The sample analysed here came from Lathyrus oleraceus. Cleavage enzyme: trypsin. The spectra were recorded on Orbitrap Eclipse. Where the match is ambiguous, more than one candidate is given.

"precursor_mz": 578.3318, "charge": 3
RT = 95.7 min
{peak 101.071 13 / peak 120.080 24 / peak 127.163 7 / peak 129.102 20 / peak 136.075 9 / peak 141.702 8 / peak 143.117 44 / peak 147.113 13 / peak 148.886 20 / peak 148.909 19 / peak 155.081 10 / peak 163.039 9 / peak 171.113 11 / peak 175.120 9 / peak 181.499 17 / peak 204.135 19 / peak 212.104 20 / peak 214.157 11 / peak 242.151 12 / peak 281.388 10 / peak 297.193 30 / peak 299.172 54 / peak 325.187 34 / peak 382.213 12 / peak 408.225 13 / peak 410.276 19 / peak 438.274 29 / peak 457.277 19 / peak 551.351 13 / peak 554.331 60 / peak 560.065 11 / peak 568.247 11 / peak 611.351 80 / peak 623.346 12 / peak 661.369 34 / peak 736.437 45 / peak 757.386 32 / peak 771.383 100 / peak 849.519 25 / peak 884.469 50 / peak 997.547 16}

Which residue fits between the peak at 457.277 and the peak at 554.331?
A difference of 97.054 is observed; it matches proline (P), residue mass 97.053.

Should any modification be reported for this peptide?
Yes. What should be reported: carbamidomethylation on C11.

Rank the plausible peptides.
GLQIPGGILLC(cam)GPPGVGK [0.99]

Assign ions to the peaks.
y(8) 771.38 | y(7) 611.35 | y(6) 554.33 | b(3) 299.17 | y(9) 884.47 | b(8) 736.44 | a(2) 143.12 | int. IPGG 325.19 | y(14)²⁺ 661.37 | int. PGGIL 438.27 | b(9) 849.52 | int. PGG 212.10 | y(1)-H2O 129.10 | y(2) 204.14 | y(5) 457.28 | y(10) 997.55 | y(1) 147.11 | imm Q 101.07 | int. PPGVG 408.23 | b(7) 623.35 | int. LQ 242.15 | int. LQ-CO 214.16 | b(2) 171.11 | int. PG 155.08

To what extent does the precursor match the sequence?
Theoretical m/z = 578.3308, thus error = +1.7 ppm.

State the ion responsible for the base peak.
The signal at m/z 771.383 is annotated y(8): the last 8 residues (CGPPGVGK), charge 1+.

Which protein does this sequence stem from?
Inactive ATP-dependent zinc metalloprotease FTSHI 2 (KIW84_058165, A0A9D5APW6, Pisum sativum), residues 454 to 471.

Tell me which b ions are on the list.
b2, b3, b7, b8 and b9.